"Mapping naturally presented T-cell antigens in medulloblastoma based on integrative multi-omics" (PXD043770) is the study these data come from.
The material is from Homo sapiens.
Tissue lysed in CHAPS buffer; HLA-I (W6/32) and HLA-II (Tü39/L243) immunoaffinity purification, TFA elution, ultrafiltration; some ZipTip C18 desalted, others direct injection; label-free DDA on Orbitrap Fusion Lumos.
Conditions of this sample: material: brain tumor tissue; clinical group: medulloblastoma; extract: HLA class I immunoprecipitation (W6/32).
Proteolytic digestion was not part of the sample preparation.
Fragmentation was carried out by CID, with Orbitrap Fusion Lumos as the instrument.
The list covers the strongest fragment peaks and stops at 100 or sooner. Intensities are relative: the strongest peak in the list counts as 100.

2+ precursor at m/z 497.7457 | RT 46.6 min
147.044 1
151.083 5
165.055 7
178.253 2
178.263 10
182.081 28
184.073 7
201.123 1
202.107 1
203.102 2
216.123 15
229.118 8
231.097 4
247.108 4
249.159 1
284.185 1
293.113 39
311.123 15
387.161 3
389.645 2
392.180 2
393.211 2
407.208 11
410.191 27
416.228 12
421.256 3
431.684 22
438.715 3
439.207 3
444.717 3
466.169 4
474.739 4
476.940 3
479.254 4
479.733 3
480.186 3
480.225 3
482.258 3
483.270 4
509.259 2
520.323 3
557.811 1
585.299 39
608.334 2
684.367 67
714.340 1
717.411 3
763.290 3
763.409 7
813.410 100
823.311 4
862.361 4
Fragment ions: 182.081 = y1 +Y, 311.123 = y2 +E, 410.191 = y3 +V, 509.259 = y4 +V, 608.334 = y5 +V, 387.161 = b3 +DDR, 585.299 = b5 +VV, 684.367 = b6 +V, 813.410 = b7 +E, 407.208 = b7 2+, 293.113 = y2-H2O, 392.180 = y3-H2O, 201.123 = int. VE-CO, 229.118 = int. VE
Interpretation: DDRVVVEY
ID confidence: 0.98
Mods: none; Elemental formula: C43H67N11O16; Calculated monoisotopic mass: 993.4767 Da; Precursor error: +0.1 ppm; Intensity explained: 68%; Bond coverage: 5 of 7; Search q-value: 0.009; Protein match: Nuclear cap-binding protein subunit 3 (NCBP3, Q53F19); Species: Homo sapiens; Neutral mass: 993.477 Da; Residues the ladder does not order: D1-R3